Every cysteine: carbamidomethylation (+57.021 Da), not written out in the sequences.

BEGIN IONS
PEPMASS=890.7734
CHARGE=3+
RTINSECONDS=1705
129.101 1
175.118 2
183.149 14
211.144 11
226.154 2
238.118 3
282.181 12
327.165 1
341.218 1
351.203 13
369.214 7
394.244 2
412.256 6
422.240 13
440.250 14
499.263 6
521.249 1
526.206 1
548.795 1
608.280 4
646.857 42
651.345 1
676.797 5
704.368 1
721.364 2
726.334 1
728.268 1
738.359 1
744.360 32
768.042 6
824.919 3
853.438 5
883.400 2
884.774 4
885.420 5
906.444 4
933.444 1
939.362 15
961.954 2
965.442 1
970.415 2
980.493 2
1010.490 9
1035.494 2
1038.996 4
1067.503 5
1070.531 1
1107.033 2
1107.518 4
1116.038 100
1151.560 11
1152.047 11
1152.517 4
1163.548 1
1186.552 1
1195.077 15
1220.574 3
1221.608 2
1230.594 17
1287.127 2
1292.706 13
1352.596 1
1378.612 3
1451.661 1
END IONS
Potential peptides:
* PLASAPGGPGCGPGSDPVVPQRAPSGER - 99%
PTMs: only the fixed ones | Molecular formula: C112H180N36O38S | Mass error: +0.1 ppm | Explained intensity: 75% | Observed mass: 2669.298 Da
Annotation:
mz,ion
175.118,y1
499.263,y9²⁺
548.795,y10²⁺
1292.706,y12
646.857,y12²⁺
704.368,y13²⁺
824.919,y16²⁺
853.438,y17²⁺
933.444,y18²⁺
961.954,y19²⁺
1010.490,y20²⁺
1038.996,y21²⁺
1067.503,y22²⁺
1116.038,y23²⁺
1151.560,y24²⁺
1195.077,y25²⁺
1230.594,y26²⁺
1287.127,y27²⁺
211.144,b2
282.181,b3
369.214,b4
440.250,b5
651.345,b8
965.442,b11
1378.612,b16
980.493,y9-NH3
1107.033,y23-H2O²⁺
1107.518,y23-NH3²⁺
1186.552,y25-NH3²⁺
351.203,b4-H2O
422.240,b5-H2O
183.149,a2
341.218,a4
412.256,a5
884.774,prec-H2O³⁺
327.165,internal ASAP
526.206,internal PGGPGC

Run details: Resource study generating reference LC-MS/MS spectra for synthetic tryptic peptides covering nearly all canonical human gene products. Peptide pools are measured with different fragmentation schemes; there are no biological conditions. Sample details: run type: standard. The method of fragmentation was HCD. No biological sample was used; the peptides were synthesised.